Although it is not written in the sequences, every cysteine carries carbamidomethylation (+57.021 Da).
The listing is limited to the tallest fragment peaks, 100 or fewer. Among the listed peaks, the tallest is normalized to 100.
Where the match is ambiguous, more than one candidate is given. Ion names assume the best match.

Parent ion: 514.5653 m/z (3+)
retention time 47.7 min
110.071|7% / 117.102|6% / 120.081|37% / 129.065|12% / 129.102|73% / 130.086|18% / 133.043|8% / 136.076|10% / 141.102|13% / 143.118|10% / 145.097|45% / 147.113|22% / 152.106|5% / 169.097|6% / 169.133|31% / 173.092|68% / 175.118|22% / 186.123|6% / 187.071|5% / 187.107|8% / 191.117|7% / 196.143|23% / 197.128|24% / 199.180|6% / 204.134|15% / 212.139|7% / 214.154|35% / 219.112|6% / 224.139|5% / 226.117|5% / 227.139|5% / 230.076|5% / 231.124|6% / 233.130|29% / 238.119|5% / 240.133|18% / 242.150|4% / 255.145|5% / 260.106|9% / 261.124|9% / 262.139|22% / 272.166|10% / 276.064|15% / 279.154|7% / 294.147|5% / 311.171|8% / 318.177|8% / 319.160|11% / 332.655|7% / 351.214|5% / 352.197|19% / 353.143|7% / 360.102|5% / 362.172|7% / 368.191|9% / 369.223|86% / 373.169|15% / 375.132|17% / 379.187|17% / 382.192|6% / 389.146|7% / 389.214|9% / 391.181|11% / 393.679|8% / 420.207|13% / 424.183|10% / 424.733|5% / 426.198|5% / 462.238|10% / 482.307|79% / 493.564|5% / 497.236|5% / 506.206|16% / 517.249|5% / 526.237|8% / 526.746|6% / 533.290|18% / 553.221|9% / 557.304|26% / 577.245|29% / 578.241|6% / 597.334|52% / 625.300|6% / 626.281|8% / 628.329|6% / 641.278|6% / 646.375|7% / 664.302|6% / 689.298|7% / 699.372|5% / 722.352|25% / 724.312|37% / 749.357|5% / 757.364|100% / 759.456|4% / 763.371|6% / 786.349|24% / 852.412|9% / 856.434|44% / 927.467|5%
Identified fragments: 120.081 imm F | 129.102 y1-18 | 130.086 y1-17 | 147.113 y1 | 197.128 b2-64 | 233.130 a2 | 261.124 b2 | 262.139 y2 | 311.171 b3-64 | 373.169 y3-18 | 391.181 y3 | 426.198 b4-64 | 497.236 b5-64 | 506.206 y4 | 526.746 y9(2+) | 577.245 y5 | 641.278 y11(2+) | 724.312 y6 | 852.412 y7
Sequence: M[+15.9949]INDAEKFADEDK (confidence 99%)
Modified residues: oxidation on M1
Chemical formula: C64H100N16O26S
Monoisotopic mass: 1540.6715 Da
Error: +1.6 ppm
Intensity explained: 24%
Backbone bonds with an ion: 9 of 12
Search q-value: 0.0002
Precursor neutral mass: 1540.674 Da
Stretches of unproven order: M1-I2, N3-D4, A5-E6
Probably mixed in: TAVCDIPPR, 2+, precursor 514.76. Ions: 173.092 b2 | 175.118 y1 | 369.223 y3 | 482.307 y4 | 597.334 y5 | 757.364 y6 | 856.434 y7 | 927.467 y8

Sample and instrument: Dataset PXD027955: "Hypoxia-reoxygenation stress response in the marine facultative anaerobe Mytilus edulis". Origin (species): Mytilus edulis. Sample conditions: material: digestive gland mitochondria; extract: phosphoprotein enrichment; treatment: hypoxia-reoxygenation (10 min anoxia, 15 min reoxygenation). The digesting enzyme was trypsin. For these measurements the instrument was Q Exactive.